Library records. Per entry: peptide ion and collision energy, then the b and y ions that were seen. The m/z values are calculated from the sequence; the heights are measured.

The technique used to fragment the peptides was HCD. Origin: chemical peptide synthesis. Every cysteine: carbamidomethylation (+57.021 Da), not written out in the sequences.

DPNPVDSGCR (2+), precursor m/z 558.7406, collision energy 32
BEGIN PEAKS
175.119|3 <y1>
213.087|14 <b2>
327.130|8 <b3>
335.150|1 <y2>
392.171|6 <y3>
395.679|28 <y7(2+)>
424.183|2 <b4>
452.701|4 <y8(2+)>
479.203|23 <y4>
501.227|4 <y9(2+)>
523.251|1 <b5>
594.230|33 <y5>
693.298|14 <y6>
790.351|100 <y7>
904.394|17 <y8>
END PEAKS

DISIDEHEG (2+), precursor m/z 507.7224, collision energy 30
BEGIN PEAKS
229.118|31 <b2>
316.150|11 <b3>
342.141|24 <y3>
350.151|1 <y6(2+)>
393.667|1 <y7(2+)>
471.183|13 <y4>
586.210|33 <y5>
699.294|15 <y6>
786.326|100 <y7>
END PEAKS

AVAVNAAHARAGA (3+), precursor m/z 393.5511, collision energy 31
BEGIN PEAKS
171.113|86 <b2>
242.150|4 <b3>
291.659|9 <y6(2+)>
327.178|14 <y7(2+)>
362.696|13 <y8(2+)>
419.718|59 <y9(2+)>
445.252|22 <y5>
469.252|40 <y10(2+)>
504.770|69 <y11(2+)>
582.311|79 <y6>
653.348|71 <y7>
724.385|47 <y8>
838.428|100 <y9>
END PEAKS

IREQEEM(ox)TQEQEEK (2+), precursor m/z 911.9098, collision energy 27
BEGIN PEAKS
147.113|53 <y1>
270.192|22 <b2>
276.155|100 <y2>
399.235|11 <b3>
405.198|50 <y3>
533.257|64 <y4>
645.785|14 <b10(2+)>
656.336|44 <b5>
662.299|47 <y5>
709.814|22 <b11(2+)>
774.336|36 <b12(2+)>
785.379|53 <b6>
790.358|28 <y6>
838.857|33 <b13(2+)>
855.368|11 <y13(2+)>
891.405|22 <y7>
932.414|31 <b7>
1033.462|25 <b8>
1038.441|28 <y8>
1161.521|58 <b9>
1167.483|19 <y9>
1290.563|81 <b10>
1418.622|53 <b11>
1547.664|81 <b12>
1553.627|11 <y12>
1676.707|36 <b13>
END PEAKS

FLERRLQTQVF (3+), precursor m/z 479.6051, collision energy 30
BEGIN PEAKS
166.086|46 <y1>
265.155|3 <y2>
472.277|3 <b7(2+)>
522.801|11 <b8(2+)>
586.830|100 <b9(2+)>
636.365|33 <b10(2+)>
END PEAKS

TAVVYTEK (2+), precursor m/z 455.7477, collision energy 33
BEGIN PEAKS
147.113|59 <y1>
173.092|100 <b2>
272.160|17 <b3>
276.155|26 <y2>
377.203|68 <y3>
540.266|91 <y4>
639.335|83 <y5>
738.403|81 <y6>
809.440|19 <y7>
END PEAKS

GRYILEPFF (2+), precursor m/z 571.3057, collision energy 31
BEGIN PEAKS
166.086|22 <y1>
214.130|2 <b2>
302.184|2 <b5(2+)>
313.155|12 <y2>
366.706|4 <b6(2+)>
377.193|2 <b3>
410.207|20 <y3>
415.232|12 <b7(2+)>
490.277|7 <b4>
603.361|17 <b5>
732.404|100 <b6>
829.457|5 <b7>
976.525|20 <b8>
END PEAKS

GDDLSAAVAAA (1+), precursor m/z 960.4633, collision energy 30
BEGIN PEAKS
161.092|17 <y2>
288.083|48 <b3>
401.167|30 <b4>
488.199|26 <b5>
559.236|100 <b6>
630.273|56 <b7>
729.341|64 <b8>
800.378|47 <b9>
END PEAKS

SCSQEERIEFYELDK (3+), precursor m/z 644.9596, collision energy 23
BEGIN PEAKS
147.113|2 <y1>
248.070|22 <b2>
262.140|2 <y2>
335.102|2 <b3>
375.224|2 <y3>
439.177|2 <b7(2+)>
504.266|1 <y4>
560.240|3 <b9(2+)>
606.817|3 <y9(2+)>
667.330|3 <y5>
671.338|7 <y10(2+)>
735.859|11 <y11(2+)>
799.888|11 <y12(2+)>
814.398|5 <y6>
843.404|100 <y13(2+)>
923.420|3 <y14(2+)>
943.441|2 <y7>
END PEAKS

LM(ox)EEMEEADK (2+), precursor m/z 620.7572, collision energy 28
BEGIN PEAKS
147.113|6 <y1>
261.127|36 <b2>
262.140|8 <y2>
333.177|11 <y3>
390.169|9 <b3>
462.219|11 <y4>
519.212|6 <b4>
564.215|35 <y9(2+)>
591.262|11 <y5>
650.252|2 <b5>
722.303|20 <y6>
779.295|2 <b6>
851.345|22 <y7>
908.338|1 <b7>
980.388|100 <y8>
1127.423|14 <y9>
END PEAKS